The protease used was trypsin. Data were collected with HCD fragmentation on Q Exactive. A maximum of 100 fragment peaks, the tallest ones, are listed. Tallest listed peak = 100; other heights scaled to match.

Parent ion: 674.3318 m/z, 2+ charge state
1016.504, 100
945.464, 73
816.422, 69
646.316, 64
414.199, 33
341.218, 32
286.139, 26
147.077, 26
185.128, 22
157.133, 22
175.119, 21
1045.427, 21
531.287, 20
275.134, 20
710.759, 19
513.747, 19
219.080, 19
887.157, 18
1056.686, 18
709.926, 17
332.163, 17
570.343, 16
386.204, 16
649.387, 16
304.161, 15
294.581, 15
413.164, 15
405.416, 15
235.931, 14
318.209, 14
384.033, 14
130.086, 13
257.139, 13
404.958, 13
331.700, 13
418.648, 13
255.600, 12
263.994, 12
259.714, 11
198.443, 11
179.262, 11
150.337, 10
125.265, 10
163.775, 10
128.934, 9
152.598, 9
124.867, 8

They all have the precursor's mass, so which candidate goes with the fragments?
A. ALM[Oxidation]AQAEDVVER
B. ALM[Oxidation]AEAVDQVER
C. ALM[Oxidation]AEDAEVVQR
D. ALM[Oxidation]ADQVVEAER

B fits best. The counts of b and y ions that match are 6 for A, 9 for B, 6 for C and 6 for D.

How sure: 0.99
Interpreted peaks:
a2	157.133
y1	175.119
b2	185.128
internal M[Oxidation]A	219.080
internal AVD	286.139
y2	304.161
b3	332.163
y3-NH3	386.204
internal AVDQ	414.199
y4	531.287
y5	646.316
y7	816.422
y8	945.464
y9	1016.504